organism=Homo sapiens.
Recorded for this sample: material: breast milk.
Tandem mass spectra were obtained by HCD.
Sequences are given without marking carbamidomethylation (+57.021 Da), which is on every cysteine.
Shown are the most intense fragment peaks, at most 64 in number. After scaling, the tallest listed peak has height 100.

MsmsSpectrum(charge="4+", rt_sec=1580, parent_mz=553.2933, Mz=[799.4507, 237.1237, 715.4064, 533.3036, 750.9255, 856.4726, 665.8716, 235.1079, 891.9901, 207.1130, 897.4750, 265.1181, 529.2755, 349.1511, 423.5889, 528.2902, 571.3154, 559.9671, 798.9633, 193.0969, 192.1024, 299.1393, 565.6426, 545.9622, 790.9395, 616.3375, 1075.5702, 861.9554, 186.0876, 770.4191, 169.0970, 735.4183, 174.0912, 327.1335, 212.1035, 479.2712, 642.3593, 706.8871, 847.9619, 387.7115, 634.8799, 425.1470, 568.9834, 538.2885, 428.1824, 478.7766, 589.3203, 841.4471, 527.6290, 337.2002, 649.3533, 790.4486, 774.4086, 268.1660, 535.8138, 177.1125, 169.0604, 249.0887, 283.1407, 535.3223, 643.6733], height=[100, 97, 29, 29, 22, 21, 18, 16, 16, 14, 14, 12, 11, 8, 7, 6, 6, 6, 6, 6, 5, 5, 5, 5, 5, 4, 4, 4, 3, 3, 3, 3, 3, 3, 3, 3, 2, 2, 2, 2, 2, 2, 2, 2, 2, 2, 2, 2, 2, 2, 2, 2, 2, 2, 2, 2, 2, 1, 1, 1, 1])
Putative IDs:
  TYYANPAVVRPHAQIPQRQ(deam)	tentative
  TYYANPAVVRPHAQIPQ(deam)RQ	tentative
From protein: Kappa-casein (CSN3, P07498)
Location: 79-97
Taxon: Homo sapiens
Observed mass: 2209.144 Da
Peak identities for the leading candidate: 799.45 y14++, 237.12 a2, 715.41 y12++, 533.30 y14+++, 750.93 y13++, 856.47 y15++, 665.87 y11++, 235.11 YA internal, 891.99 y16++, 207.11 YA-CO internal, 265.12 b2, 529.28 y4, 349.15 YAN internal, 571.32 y15+++, 299.14 YY-CO internal, 790.94 y14-NH3++, 616.34 y10++, 1075.57 y9, 186.09 AN internal, 770.42 y6, 169.10 PA internal, 327.13 YY internal, 212.10 NP internal, 642.36 y5, 706.89 y12-NH3++, 847.96 y15-NH3++, 538.29 y9++, 428.18 b3, 841.45 y7, 649.35 y17+++, 268.17 PAV internal, 283.14 ANP internal